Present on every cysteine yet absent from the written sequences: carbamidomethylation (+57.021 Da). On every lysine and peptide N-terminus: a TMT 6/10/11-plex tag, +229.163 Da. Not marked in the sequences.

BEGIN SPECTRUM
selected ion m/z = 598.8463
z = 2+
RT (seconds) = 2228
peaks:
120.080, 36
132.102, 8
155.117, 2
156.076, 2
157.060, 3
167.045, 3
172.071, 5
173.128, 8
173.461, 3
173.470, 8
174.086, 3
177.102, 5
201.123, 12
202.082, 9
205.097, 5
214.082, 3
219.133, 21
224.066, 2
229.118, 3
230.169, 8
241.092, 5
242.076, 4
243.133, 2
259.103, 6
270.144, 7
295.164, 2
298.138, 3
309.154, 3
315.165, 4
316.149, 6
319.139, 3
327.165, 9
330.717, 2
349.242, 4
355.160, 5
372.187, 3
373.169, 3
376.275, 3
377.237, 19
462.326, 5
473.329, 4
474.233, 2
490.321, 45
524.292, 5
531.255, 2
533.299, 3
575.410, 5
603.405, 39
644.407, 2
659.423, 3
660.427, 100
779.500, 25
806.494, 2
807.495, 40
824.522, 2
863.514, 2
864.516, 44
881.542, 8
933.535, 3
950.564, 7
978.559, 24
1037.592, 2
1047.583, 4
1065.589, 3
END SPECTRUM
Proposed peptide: FLLGFGNSL
Confidence: high, 85%
Not ruled out: FILGFGNSL (very low, 15%)
Mass alone cannot separate the I and L versions.
Matched intensity: 82%; Bonds covered: 8 of 8
Peak assignments, assuming the first: 120.080 -> F immonium, 132.102 -> y1, 172.071 -> int(GN), 174.086 -> int(NS-CO), 177.102 -> int(GF-CO), 201.123 -> y2-H2O, 202.082 -> int(NS), 205.097 -> int(GF), 219.133 -> y2, 230.169 -> tag ion, 241.092 -> int(GNS-H2O), 259.103 -> int(GNS), 315.165 -> y3-H2O, 316.149 -> y3-NH3, 319.139 -> int(FGN), 349.242 -> a1, 372.187 -> y4-H2O, 373.169 -> y4-NH3, 377.237 -> b1, 462.326 -> a2, 490.321 -> b2, 575.410 -> a3, 603.405 -> b3, 660.427 -> b4, 779.500 -> a5, 807.495 -> b5, 864.516 -> b6, 950.564 -> a7, 978.559 -> b7, 1037.592 -> a8, 1047.583 -> b8-H2O, 1065.589 -> b8

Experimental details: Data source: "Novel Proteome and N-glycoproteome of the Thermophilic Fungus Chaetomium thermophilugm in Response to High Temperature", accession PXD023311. The sample is from Thermochaetoides thermophila. Digest: trypsin. The spectra come from Q Exactive Plus, and fragmentation was by HCD.